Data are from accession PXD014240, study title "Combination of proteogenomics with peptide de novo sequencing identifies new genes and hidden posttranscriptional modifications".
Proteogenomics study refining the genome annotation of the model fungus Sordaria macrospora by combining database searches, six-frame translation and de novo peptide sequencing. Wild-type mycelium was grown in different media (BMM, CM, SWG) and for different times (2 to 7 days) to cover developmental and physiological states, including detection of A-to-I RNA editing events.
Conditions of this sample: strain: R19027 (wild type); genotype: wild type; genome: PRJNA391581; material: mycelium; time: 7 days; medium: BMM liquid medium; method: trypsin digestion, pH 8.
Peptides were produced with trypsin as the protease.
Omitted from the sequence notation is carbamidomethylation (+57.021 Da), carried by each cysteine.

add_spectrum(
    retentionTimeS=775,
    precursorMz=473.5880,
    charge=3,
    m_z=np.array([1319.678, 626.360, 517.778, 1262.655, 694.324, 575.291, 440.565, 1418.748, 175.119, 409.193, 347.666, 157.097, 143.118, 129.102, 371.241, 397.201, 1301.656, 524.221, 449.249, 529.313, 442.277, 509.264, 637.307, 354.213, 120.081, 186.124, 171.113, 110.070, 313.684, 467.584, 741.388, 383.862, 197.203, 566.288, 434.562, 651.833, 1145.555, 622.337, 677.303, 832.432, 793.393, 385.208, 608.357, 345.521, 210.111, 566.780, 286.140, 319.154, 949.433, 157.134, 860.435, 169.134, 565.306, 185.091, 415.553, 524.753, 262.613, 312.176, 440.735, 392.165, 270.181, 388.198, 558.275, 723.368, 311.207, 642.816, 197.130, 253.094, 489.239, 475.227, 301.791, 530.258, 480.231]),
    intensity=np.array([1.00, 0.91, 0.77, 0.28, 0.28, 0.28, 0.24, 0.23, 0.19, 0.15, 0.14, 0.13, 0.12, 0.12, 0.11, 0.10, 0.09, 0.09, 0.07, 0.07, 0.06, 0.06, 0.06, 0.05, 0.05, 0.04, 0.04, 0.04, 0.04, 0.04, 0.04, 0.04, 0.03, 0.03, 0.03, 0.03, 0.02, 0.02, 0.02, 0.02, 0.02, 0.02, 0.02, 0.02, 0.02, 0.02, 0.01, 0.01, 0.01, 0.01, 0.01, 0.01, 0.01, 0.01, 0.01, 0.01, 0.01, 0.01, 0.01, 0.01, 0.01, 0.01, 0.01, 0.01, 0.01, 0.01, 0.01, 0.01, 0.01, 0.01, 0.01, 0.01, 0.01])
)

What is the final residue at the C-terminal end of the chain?
It is arginine (R).

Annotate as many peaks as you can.
1319.678: y12, 626.360: y6, 517.778: y9^2, 1262.655: y11, 575.291: y10^2, 440.565: y12^3, 1418.748: parent, 175.119: y1, 409.193: int DHR, 157.097: b2, 143.118: int GL-CO, 129.102: a2, 371.241: y3, 397.201: b7^2, 1301.656: y12-H2O, 524.221: int DHRD, 449.249: y8^2, 529.313: y5, 442.277: y4, 509.264: y9-NH3^2, 354.213: y3-NH3, 186.124: y3^2, 171.113: int GL, 110.070: imm. H, 313.684: y6^2, 467.584: parent-H2O^3, 741.388: y7, 383.862: y10^3, 566.288: y10-H2O^2, 651.833: y12-NH3^2, 793.393: b7, 385.208: b4, 608.357: y6-H2O, 566.780: y10-NH3^2, 286.140: int GLD, 169.134: int PV-CO, 185.091: int PS, 440.735: y8-NH3^2, 270.181: b3, 388.198: b7-H2O^2, 197.130: int PV, 253.094: int DH, 489.239: b9^2

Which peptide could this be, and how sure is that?
VGLDHRDPSAPVR
How sure: very strong, 99%